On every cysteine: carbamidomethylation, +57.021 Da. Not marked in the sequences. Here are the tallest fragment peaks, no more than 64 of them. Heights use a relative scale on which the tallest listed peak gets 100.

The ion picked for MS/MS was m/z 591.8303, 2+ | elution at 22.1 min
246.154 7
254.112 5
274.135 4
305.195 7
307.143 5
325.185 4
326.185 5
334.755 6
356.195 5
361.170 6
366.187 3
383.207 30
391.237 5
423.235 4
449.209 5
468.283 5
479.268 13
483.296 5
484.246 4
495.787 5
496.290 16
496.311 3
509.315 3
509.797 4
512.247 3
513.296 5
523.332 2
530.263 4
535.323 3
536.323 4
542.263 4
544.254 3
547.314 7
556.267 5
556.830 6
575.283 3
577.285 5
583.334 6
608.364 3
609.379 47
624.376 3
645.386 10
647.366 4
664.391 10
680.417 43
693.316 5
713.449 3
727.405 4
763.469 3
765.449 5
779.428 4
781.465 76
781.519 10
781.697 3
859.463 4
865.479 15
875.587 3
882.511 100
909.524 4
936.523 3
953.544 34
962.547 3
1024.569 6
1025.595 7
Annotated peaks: 246.154 -> y2, 496.290 -> y4, 609.379 -> y5, 680.417 -> y6, 781.465 -> y7, 391.237 -> y7^2, 882.511 -> y8, 953.544 -> y9, 366.187 -> y3-NH3, 479.268 -> y4-NH3, 865.479 -> y8-NH3, 936.523 -> y9-NH3, 556.267 -> b7-H2O
Likeliest peptide: ASAATTAILHAR
Estimated confidence: confident, 99%
PTMs: none; Calculated monoisotopic mass: 1181.6517 Da; Neutral mass: 1181.646 Da

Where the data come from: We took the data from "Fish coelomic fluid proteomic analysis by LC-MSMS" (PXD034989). Peptides were generated by digestion with trypsin. Spectra were acquired on timsTOF Pro.